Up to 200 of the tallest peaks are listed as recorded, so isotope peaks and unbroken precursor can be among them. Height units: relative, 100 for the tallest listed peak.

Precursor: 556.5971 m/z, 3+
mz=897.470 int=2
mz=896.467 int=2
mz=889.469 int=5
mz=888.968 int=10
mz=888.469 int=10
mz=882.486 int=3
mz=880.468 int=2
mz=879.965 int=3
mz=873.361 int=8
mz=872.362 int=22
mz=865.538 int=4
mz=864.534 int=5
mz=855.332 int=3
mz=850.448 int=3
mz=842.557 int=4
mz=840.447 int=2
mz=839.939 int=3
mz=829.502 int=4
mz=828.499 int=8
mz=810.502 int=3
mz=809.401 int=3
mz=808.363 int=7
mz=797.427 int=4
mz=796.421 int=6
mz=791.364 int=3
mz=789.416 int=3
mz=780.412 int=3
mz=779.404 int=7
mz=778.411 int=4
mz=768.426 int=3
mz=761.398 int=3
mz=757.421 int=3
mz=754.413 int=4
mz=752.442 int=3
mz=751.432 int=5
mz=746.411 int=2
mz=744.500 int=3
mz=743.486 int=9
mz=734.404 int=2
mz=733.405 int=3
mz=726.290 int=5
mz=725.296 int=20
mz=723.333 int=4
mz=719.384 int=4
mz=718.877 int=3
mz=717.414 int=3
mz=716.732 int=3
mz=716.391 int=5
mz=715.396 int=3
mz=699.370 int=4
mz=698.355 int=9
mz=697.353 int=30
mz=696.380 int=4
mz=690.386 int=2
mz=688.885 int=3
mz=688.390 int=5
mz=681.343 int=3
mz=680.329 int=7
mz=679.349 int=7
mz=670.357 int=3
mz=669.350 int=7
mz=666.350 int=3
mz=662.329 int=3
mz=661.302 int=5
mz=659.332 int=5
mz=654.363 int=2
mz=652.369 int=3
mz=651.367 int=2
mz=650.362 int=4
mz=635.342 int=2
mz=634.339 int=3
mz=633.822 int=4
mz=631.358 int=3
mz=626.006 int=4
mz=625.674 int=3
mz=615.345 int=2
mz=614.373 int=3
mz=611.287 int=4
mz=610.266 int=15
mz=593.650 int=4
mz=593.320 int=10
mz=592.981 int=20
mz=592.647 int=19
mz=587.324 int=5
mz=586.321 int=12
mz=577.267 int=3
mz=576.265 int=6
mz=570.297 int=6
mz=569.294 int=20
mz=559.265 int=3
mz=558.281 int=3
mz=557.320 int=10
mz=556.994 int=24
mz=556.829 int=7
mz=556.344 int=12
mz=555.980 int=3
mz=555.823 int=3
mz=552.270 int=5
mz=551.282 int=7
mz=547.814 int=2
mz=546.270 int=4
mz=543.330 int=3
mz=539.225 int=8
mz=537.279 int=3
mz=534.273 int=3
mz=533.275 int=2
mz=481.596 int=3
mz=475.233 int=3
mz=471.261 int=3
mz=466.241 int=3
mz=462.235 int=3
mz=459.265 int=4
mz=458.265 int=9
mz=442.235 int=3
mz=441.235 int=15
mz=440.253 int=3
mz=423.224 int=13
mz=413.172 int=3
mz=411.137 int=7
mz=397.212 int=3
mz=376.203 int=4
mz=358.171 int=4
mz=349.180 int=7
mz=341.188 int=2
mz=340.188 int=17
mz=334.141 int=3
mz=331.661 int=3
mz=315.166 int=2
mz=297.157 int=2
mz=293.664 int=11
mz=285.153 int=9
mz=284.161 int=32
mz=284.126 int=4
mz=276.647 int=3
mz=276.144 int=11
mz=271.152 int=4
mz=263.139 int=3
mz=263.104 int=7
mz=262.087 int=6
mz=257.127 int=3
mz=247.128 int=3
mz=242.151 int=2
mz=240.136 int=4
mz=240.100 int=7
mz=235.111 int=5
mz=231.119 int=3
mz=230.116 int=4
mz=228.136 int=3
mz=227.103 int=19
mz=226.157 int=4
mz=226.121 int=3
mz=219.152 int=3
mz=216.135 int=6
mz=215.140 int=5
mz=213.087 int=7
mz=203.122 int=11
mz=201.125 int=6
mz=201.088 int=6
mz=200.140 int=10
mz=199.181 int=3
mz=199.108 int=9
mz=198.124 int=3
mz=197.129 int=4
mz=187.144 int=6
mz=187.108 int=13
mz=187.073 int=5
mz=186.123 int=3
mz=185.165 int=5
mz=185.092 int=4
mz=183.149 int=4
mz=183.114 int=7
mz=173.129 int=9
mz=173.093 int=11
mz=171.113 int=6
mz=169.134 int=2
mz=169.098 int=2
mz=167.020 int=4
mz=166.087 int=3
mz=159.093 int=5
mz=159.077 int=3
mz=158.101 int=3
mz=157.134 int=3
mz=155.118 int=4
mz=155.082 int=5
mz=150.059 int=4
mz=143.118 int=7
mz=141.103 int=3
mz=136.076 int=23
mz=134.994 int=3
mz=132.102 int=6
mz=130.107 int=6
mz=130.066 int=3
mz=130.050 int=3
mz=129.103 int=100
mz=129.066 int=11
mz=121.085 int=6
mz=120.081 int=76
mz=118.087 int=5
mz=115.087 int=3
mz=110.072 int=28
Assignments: imm. F 120.081; imm. F M+1 121.085; y1 150.059; a2 199.108; b2 227.103; int(DAK) 315.166; int(FDA) 334.141; b3 340.188; b3 M+1 341.188; int(TQQ) 358.171; y3 411.137; b4-H2O 423.224; b4 441.235; b4 M+1 442.235; int(FDAK) 462.235; int(LTQQ) 471.261; y4-CH4SO 475.233; y5-CH4SO 546.270; b5-H2O 551.282; b5-NH3 552.270; b5 569.294; b5 M+1 570.297; y5 610.266; y6-CH4SO 661.302; b6-NH3 680.329; b6 697.353; b6 M+1 698.355; y6 725.296; a7 768.426; b7-H2O 778.411; b7 796.421; b7 M+1 797.427; y7-CH4SO 808.363; y7-NH3 855.332; y7 872.362; y7 M+1 873.361
Call: PELTQQVFDAKNM[Oxidation]M
P(correct): 95%
Mods: oxidation on M13; Precursor mass error: -0.0 ppm; Share of listed intensity explained: 28%; Cleavages seen: 10 of 13; Source protein: Tubulin beta chain (TUBB, P07437); Protein positions: 287-300; Organism: Homo sapiens; Measured neutral mass: 1666.769 Da; Order taken from the database: P1-E2, A10-K11, N12-M13

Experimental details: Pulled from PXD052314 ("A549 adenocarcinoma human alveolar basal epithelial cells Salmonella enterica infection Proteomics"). Organisms in this study: Escherichia coli and Homo sapiens. Conditions of this sample: strain: A549; material: cells. No protease step here; the peptides were measured undigested. Fragmentation: HCD; instrument: Orbitrap Exploris 480.